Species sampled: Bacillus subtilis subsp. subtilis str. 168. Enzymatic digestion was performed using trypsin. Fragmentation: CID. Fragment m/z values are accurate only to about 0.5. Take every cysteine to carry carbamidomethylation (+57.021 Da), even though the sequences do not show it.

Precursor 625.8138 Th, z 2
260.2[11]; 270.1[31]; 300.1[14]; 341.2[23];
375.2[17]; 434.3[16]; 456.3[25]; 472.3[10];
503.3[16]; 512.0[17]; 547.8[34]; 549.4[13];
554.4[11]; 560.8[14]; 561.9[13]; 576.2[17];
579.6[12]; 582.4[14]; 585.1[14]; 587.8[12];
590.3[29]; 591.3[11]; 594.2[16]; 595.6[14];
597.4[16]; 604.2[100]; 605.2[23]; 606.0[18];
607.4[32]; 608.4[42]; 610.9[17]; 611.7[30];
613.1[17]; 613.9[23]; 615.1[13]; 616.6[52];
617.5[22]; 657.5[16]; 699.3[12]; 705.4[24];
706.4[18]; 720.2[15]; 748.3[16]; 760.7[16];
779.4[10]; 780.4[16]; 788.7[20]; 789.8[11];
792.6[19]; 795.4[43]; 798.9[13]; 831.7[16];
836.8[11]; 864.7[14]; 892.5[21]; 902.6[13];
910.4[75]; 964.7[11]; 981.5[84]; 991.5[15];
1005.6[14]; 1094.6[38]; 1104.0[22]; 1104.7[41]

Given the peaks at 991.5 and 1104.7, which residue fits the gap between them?
Spacing 113.2 -> leucine or isoleucine (L/I), residue mass 113.1.

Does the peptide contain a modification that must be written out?
Yes - carbamylation on the N-terminus.

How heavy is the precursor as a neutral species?
Result 1249.613 Da; calc: (m/z − 1.00728) × 2.

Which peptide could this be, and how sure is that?
(+43.01)-IIADYEQDLK (fairly confident)

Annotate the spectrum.
260.2: y2; 270.1: b2; 341.2: b3; 375.2: y3; 456.3: b4; 503.3: y4; 547.8: y9(2+); 616.6: p-H2O(2+); 748.3: b6; 795.4: y6; 910.4: y7; 981.5: y8; 991.5: b8; 1094.6: y9; 1104.7: b9

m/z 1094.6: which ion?
m/z 1094.6, ion y9, the last 9 residues (IADYEQDLK), charge 1+.